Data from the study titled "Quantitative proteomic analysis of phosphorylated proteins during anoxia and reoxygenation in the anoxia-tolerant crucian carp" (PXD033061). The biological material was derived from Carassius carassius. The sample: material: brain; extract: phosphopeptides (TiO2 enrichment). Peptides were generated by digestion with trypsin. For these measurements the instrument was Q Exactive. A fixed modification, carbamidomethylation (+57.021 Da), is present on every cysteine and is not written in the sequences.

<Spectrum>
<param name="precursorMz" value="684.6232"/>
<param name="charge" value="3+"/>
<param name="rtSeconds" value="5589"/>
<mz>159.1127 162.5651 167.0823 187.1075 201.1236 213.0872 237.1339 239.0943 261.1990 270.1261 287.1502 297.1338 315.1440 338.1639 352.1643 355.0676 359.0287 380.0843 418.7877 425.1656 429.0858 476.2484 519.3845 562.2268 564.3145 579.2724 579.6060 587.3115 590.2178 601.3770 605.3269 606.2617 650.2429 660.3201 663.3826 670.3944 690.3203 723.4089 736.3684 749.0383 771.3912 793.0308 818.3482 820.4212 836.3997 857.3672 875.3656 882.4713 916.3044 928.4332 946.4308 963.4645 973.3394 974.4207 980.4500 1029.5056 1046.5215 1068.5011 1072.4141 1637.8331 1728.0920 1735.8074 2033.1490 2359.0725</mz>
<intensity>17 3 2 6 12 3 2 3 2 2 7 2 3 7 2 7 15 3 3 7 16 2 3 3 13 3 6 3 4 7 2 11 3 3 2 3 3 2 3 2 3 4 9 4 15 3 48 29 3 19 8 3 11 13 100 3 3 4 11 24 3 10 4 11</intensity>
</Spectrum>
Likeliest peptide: VHDGGAS(+79.97)PDGVPDS(+79.97)PILMK
Reliability: 90%
Modifications: phosphorylation on S7 and phosphorylation on S14
Formula: C81H132N22O34P2S
Precursor error: +0.3 ppm
Share of listed intensity explained: 47%
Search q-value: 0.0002
Source protein: Stromal interaction molecule 1-like isoform X1 (LOC113114907, A0A6P6QWL4)
Position in protein: 698-716
Observed mass: 2050.848 Da
Order not fixed by the main ion series: V1-H2, G4-D9, P12-S14, P15-K19
Peak assignments: 213.09 [int PD]; 237.13 [b2]; 352.16 [b3]; 380.08 [int S(+79.97)PD]; 590.22 [int PDS(+79.97)PI]; 601.38 [y5]; 606.26 [b7-H3PO4]; 670.39 [y6-H3PO4]; 818.35 [b9-H3PO4]; 875.37 [b10-H3PO4]; 882.47 [y8-H3PO4]; 916.30 [b9]; 973.34 [b10]; 974.42 [b11-H3PO4]; 980.45 [y8]; 1072.41 [b11]